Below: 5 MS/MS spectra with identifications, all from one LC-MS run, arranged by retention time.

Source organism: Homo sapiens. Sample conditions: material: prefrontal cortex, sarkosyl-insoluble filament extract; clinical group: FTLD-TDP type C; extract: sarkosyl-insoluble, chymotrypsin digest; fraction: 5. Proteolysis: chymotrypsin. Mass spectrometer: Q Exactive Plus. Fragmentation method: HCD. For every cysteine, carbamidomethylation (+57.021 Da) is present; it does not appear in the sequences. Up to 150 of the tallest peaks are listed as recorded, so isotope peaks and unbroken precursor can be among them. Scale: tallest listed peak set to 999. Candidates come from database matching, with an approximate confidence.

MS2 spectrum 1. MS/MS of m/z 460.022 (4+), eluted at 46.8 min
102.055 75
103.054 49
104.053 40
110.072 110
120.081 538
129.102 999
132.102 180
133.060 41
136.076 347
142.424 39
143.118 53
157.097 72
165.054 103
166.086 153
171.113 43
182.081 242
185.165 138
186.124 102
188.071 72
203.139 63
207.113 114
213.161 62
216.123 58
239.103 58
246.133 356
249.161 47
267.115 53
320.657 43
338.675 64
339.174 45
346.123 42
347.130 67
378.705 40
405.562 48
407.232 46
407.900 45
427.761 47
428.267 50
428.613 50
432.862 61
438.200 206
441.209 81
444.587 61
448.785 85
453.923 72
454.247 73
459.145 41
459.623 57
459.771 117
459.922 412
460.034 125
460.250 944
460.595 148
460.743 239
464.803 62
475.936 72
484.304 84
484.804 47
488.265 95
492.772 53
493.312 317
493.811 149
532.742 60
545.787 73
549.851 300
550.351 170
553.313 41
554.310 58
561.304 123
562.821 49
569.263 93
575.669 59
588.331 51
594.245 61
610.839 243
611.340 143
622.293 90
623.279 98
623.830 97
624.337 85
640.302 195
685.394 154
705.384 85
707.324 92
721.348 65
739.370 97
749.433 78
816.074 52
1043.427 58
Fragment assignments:
mz,ion
132.102,y1
203.139,y2
320.657,b7++
441.209,b4
464.803,y9++
493.312,y10++
493.811,y10++ 13C
549.851,y11++
550.351,y11++ 13C
569.263,b6
622.293,b7-H2O
623.279,b7-NH3
640.302,b7
721.348,b8-H2O
739.370,b8
Peptide: [-17.0265]-QSKNAGAVIGKGGKNIKAL
Confidence in the match: 90%
Other candidates: -
Molecular formula: C80H141N25O24 | Organism: Homo sapiens | Residues the ladder does not order: Q1-N4, A5-G6, K11-K17

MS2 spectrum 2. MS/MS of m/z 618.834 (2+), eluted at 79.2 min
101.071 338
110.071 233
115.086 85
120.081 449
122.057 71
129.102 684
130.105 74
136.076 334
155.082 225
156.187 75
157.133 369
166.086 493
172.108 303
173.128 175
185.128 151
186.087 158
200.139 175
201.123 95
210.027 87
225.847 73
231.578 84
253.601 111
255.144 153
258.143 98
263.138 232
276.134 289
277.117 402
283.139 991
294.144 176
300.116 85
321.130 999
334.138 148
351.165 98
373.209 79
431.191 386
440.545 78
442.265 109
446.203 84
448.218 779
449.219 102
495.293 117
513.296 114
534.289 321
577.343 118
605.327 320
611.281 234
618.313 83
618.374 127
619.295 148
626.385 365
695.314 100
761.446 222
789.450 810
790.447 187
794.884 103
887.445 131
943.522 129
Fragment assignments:
mz,ion
101.071,immonium Q
120.081,immonium F
136.076,immonium Y
155.082,internal-PG
157.133,a2
166.086,y1
185.128,b2
186.087,internal-GQ
200.139,internal-AK
258.143,internal-KE
276.134,y2-H2O
277.117,y2-NH3
283.139,internal-PGQ
294.144,y2
334.138,y3-NH3
351.165,y3
431.191,y4-NH3
442.265,internal-LAKE
446.203,internal-YPGQ
448.218,y4
449.219,y4 13C
495.293,b5-H2O
513.296,b5
534.289,internal-KELY
611.281,y5
626.385,b6
789.450,b7
790.447,b7 13C
943.522,b9
Peptide: ALAKELYPGQF
Confidence in the match: 99%
Other candidates: -
Molecular formula: C59H89N13O16 | Organism: Homo sapiens | Residues the ladder does not order: A1-L2, A3-E5

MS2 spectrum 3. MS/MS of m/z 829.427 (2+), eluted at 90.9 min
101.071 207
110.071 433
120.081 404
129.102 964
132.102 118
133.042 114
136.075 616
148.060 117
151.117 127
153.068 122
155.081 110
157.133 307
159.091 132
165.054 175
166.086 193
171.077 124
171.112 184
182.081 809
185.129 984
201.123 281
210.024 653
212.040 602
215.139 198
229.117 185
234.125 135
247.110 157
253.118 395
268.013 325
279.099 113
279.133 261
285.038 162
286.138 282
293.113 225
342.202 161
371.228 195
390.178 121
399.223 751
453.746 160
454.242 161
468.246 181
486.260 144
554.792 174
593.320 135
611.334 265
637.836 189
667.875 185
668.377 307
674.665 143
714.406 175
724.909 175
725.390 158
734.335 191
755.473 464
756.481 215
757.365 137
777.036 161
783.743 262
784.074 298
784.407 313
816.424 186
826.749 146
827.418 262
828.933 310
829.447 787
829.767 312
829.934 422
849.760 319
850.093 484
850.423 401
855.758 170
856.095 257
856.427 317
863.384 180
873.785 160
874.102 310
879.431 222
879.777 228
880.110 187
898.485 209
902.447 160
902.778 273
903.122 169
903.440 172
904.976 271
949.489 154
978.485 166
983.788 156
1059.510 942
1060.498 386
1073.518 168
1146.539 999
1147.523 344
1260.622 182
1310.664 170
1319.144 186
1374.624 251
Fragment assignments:
mz,ion
110.071,immonium H
120.081,immonium F
157.133,a2
166.086,y1
185.129,b2
286.138,internal-AVD
371.228,a4
390.178,y3
399.223,b4
863.384,y8
1059.510,y10
1146.539,y11
Peptide: IAVDISPVESTGVSHF
Confidence in the match: 98%
Other candidates: -
Molecular formula: C74H116N18O25 | Organism: Homo sapiens | Residues the ladder does not order: I1-A2, V3-D4, P7-V8, E9-V13, S14-H15

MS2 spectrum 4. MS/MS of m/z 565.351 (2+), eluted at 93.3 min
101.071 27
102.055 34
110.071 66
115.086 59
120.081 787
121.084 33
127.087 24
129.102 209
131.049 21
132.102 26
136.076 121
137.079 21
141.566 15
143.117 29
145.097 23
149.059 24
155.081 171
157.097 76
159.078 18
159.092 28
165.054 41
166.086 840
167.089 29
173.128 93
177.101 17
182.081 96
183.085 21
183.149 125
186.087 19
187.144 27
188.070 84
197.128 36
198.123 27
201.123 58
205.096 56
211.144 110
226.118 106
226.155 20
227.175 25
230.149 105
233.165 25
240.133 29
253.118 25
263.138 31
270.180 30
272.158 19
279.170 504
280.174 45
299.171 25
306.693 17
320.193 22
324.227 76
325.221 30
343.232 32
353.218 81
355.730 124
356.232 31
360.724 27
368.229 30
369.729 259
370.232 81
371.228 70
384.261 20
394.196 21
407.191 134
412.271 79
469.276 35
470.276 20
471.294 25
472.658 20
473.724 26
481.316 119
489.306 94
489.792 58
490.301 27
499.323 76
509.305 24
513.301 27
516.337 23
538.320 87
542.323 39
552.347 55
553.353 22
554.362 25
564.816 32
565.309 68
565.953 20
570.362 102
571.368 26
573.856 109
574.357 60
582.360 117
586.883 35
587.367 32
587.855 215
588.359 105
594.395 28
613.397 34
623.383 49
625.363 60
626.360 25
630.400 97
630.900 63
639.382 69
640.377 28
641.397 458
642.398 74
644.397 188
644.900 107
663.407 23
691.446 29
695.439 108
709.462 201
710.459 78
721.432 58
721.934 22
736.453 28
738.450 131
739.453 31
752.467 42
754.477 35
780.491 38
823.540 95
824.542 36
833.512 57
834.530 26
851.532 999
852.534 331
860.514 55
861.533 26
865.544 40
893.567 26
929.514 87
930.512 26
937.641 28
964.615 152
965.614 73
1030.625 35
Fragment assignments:
mz,ion
120.081,immonium F
121.084,immonium F 13C
129.102,a2
157.097,b2
166.086,y1
167.089,y1 13C
183.149,internal-PI-CO
211.144,internal-PI
227.175,internal-IL
230.149,internal-TK
240.133,internal-AAP
270.180,b3
272.158,internal-GIT
279.170,y2
280.174,y2 13C
324.227,internal-PIL
343.232,a4
353.218,b4-H2O
360.724,b8-H2O++
368.229,internal-KAAP
369.729,b8++
370.232,b8++ 13C
371.228,b4
471.294,y4-H2O
481.316,b5-H2O
489.306,y4
499.323,b5
552.347,b6-H2O
553.353,b6-H2O 13C
570.362,b6
571.368,b6 13C
623.383,b7-H2O
641.397,b7
642.398,b7 13C
710.459,a8
738.450,b8
739.453,b8 13C
823.540,a9
824.542,a9 13C
851.532,b9
852.534,b9 13C
860.514,y8
964.615,b10
965.614,b10 13C
1030.625,y10
Peptide: VGITKAAPILF
Confidence in the match: 99%
Other candidates: -
Molecular formula: C55H92N12O13 | Organism: Homo sapiens | Residues the ladder does not order: none

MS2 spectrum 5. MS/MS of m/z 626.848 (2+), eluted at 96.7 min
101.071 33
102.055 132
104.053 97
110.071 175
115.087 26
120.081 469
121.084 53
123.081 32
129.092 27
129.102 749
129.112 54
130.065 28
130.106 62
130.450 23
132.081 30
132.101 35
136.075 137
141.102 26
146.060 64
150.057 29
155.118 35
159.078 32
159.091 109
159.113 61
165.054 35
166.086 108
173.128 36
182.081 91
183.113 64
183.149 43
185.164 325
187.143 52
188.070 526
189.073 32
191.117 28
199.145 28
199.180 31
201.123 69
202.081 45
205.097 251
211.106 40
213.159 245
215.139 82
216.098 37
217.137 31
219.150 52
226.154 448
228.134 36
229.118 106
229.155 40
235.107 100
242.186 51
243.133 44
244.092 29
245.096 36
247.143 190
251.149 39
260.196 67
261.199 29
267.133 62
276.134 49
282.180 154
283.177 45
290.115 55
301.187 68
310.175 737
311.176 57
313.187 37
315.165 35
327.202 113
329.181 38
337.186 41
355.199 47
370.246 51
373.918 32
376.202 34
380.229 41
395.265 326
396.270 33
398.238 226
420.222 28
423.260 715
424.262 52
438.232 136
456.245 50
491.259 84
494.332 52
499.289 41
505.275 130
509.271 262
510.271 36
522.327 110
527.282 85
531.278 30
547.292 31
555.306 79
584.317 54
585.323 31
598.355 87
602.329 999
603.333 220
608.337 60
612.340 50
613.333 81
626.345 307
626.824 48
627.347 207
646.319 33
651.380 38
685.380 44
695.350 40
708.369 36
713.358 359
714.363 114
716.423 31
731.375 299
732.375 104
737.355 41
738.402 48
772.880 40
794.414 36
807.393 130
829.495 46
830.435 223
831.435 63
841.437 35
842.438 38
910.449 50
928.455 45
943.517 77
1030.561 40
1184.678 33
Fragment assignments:
mz,ion
101.071,immonium Q
102.055,immonium E
159.091,immonium W
183.113,a2
205.097,y1
211.106,b2
276.134,y2
282.180,a3
283.177,internal-KTA-H2O
301.187,internal-KTA
310.175,b3
311.176,b3 13C
327.202,internal-PKT
337.186,internal-EPK-H2O
355.199,internal-EPK
395.265,a4
396.270,a4 13C
398.238,internal-PKTA
423.260,b4
424.262,b4 13C
456.245,internal-EPKT
494.332,a5
505.275,y4
522.327,b5
584.317,y5-H2O
585.323,y5-H2O 13C
602.329,y5
603.333,y5 13C
713.358,y6-H2O
714.363,y6-H2O 13C
731.375,y6
732.375,y6 13C
830.435,y7
831.435,y7 13C
943.517,y8
Peptide: [-17.0265]-QVVLVEPKTAW
Confidence in the match: 99%
Other candidates: -
Molecular formula: C60H93N13O16 | Organism: Homo sapiens | Residues the ladder does not order: Q1-V2, K8-T9